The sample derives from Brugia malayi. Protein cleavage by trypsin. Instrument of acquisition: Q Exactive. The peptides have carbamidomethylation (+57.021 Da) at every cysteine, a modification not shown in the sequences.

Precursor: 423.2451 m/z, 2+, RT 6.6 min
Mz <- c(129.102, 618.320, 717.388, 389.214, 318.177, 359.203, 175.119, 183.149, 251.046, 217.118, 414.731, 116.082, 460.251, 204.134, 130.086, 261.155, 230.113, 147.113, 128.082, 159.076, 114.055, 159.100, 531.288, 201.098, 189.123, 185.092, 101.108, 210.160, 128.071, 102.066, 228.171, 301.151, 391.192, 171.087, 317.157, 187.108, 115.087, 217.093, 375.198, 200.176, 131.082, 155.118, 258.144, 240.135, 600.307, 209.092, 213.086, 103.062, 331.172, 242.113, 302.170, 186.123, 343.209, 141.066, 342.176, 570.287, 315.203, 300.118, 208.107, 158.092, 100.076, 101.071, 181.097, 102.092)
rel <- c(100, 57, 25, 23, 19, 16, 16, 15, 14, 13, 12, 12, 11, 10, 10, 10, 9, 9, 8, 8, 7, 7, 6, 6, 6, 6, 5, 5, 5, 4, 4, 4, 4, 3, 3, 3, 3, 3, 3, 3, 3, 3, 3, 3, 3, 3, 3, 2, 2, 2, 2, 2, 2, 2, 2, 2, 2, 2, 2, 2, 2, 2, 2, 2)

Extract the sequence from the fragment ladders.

The neutral mass is 844.476 Da for the 2+ precursor at m/z 423.2451.

y series read C-terminus first; origin at water plus a proton (19.018):
y1 147.113: +128.095 = K
y2 204.134: +57.021 = G
y3 261.155: +57.021 = G
y4 318.177: +57.022 = G
y5 389.214: +71.037 = A
y6 460.251: +71.037 = A
y7 531.288: +71.037 = A
y8 618.320: +87.032 = S
y9 717.388: +99.068 = V
From: last y ion; to: whole peptide (MH+); difference: 128.09 = K

b ladder from the N-terminus, baseline proton = 1.007:
b2 228.171: +227.164 = maybe K + V; order not shown
b3 315.203: +87.032 = S

Answer: the peptide is KVSAAAGGGK, with calculated mass 844.477 Da.

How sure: 99%
Assigned peaks:
y1-H2O 129.102
y8 618.320
y9 717.388
y5 389.214
y4 318.177
precursor-NH3^2+ 414.731
y6 460.251
y2 204.134
y1-NH3 130.086
y3 261.155
internal SAA 230.113
y1 147.113
internal SA 159.076
y7 531.288
a1 101.108
b2-H2O 210.160
b2 228.171
y4-NH3 301.151
y2-NH3 187.108
a2 200.176
internal SA-CO 131.082
internal VSA 258.144
internal VSA-H2O 240.135
y8-H2O 600.307
y2-H2O 186.123
internal SA-H2O 141.066
b3 315.203